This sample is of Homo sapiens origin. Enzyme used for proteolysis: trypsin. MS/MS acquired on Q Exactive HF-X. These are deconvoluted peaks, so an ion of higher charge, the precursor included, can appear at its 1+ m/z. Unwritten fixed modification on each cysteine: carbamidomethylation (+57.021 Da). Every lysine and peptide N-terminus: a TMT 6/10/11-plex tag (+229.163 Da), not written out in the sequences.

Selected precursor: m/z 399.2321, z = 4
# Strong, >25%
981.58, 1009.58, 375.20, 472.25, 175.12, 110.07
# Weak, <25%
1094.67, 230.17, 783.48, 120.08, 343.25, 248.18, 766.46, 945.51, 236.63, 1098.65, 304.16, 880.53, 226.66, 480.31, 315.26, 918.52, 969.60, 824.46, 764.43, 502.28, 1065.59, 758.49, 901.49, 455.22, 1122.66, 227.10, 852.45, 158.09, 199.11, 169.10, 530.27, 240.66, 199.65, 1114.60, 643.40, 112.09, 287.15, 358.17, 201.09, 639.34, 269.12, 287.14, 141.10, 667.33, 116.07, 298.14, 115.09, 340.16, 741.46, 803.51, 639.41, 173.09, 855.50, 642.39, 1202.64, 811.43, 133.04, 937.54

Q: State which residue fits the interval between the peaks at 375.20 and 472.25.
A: It works out to 97.05, which fits proline (P) (residue mass 97.05).

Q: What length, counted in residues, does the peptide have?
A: A total of 11 residues.

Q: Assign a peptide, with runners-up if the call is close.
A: IHFRPELPAER
Probability correct: 0.99
Could also be: none in contention

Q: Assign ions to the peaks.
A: 175.12 = y1; 304.16 = y2; 375.20 = y3; 472.25 = y4; 236.63 = y4++; 811.43 = y7; 1114.60 = y9; 343.25 = b1; 480.31 = b2; 240.66 = b2++; 783.48 = b4; 880.53 = b5; 1009.58 = b6; 1122.66 = b7; 158.09 = y1-NH3; 287.14 = y2-NH3; 358.17 = y3-NH3; 455.22 = y4-NH3; 766.46 = b4-NH3; 315.26 = a1; 981.58 = a6; 1094.67 = a7; 141.10 = int(PA-CO); 169.10 = int(PA); 173.09 = int(AE-CO); 199.11 = int(PE-CO); 201.09 = int(AE); 227.10 = int(PE); 298.14 = int(PAE); 530.27 = int(FRPE); 110.07 = imm. H; 112.09 = imm. R-NH3; 120.08 = imm. F; 230.17 = whole tag

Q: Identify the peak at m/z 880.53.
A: That's b5 at m/z 880.53, in other words the first 5 residues (IHFRP), charge 1+.

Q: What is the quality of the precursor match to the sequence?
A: The mass error is +0.2 ppm, as the calculated m/z is 399.2320.

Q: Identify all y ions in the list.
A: y1, y2, y3, y4, y7 and y9.

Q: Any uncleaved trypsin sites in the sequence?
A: There are none.